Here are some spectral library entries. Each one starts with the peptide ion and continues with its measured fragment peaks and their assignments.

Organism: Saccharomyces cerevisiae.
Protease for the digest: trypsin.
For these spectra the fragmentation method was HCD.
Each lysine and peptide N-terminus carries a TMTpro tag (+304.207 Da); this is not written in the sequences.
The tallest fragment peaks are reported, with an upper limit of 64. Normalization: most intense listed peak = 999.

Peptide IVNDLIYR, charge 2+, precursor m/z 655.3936
• 136.08 = 73 "Y immonium"
• 158.09 = 44 "y1-17"
• 175.12 = 319 "y1"
• 178.39 = 50
• 178.40 = 48
• 206.09 = 39
• 230.08 = 29
• 230.17 = 82
• 233.18 = 39
• 259.68 = 57
• 305.21 = 79 "cleaved tag"
• 317.20 = 119
• 321.16 = 181 "y2-17"
• 329.15 = 58 "int. VND"
• 338.18 = 86 "y2"
• 343.16 = 41 "int. NDL"
• 358.72 = 29
• 372.71 = 34
• 373.72 = 38
• 390.30 = 100 "a1"
• 401.23 = 35
• 418.30 = 222 "b1"
• 429.74 = 37
• 434.24 = 37 "y3-17"
• 442.23 = 43 "int. VNDL"
• 451.27 = 51 "y3"
• 451.32 = 81
• 456.25 = 36 "int. NDLI"
• 517.37 = 105 "b2"
• 518.36 = 49
• 555.31 = 27
• 564.35 = 844 "y4"
• 564.40 = 36
• 616.36 = 43
• 631.41 = 48 "b3"
• 662.35 = 34 "y5-17"
• 679.38 = 64 "y5"
• 695.44 = 31
• 746.44 = 577 "b4"
• 776.39 = 41 "y6-17"
• 793.42 = 57 "y6"
• 831.53 = 35 "a5"
• 859.52 = 334 "b5"
• 892.49 = 223 "y7"
• 972.60 = 146 "b6"
• 1005.57 = 70
• 1062.59 = 33
• 1077.61 = 77
• 1080.61 = 117
• 1130.62 = 36
• 1131.62 = 152
• 1134.63 = 55
• 1136.63 = 78
• 1137.63 = 96
• 1147.64 = 228
• 1148.64 = 972
• 1149.64 = 999
• 1151.65 = 425
• 1152.65 = 622
• 1154.66 = 830
• 1176.64 = 51
• 1177.64 = 63
• 1179.64 = 52
• 1182.65 = 43
ID confidence: 99%